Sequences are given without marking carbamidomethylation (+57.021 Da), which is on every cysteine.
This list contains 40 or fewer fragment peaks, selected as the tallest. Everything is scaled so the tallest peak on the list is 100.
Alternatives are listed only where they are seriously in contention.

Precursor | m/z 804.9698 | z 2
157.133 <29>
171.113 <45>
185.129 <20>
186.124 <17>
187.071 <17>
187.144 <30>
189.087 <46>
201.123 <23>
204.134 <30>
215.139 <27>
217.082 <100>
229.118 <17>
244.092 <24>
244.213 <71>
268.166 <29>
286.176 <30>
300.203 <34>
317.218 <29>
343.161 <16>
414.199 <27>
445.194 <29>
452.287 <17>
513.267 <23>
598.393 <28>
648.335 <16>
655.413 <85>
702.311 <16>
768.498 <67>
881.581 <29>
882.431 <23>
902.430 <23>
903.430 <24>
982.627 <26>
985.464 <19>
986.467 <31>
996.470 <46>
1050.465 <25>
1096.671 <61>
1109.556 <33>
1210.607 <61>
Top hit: AVENVNTIIGPALLGK
Reliability: confident
Theoretical neutral mass: 1607.9247 Da
Protein match: Enolase 1 (ENO, P51555)
Taxon: Entamoeba histolytica
Marked peaks:
655.413 → y7
768.498 → y8
1096.671 → y11
171.113 → b2
204.134 → y2
268.166 → internal-IGP
317.218 → y3
881.581 → y9
598.393 → y6
414.199 → b4
982.627 → y10
513.267 → b5
452.287 → internal-PALLG
186.124 → y2-H2O
343.161 → internal-VEN
Likely co-fragmented peptide: AITITLNSFGTDLSR (2+), giving b2 185.129, b3 286.176, y6 648.335, y8 882.431, y9 996.470, y10 1109.556, y11 1210.607

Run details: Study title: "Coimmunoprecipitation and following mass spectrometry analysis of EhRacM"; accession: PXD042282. Sample organism: Entamoeba histolytica HM-1:IMSS. Sample details: strain: HM-1:IMSS; material: trophozoites; genotype: empty vector (pEhEx-HA mock); treatment: DSP crosslinking; medium: BIS medium; extract: anti-HA co-immunoprecipitation eluate. Digestion enzyme: trypsin. What were the spectra measured on? Orbitrap Fusion Lumos.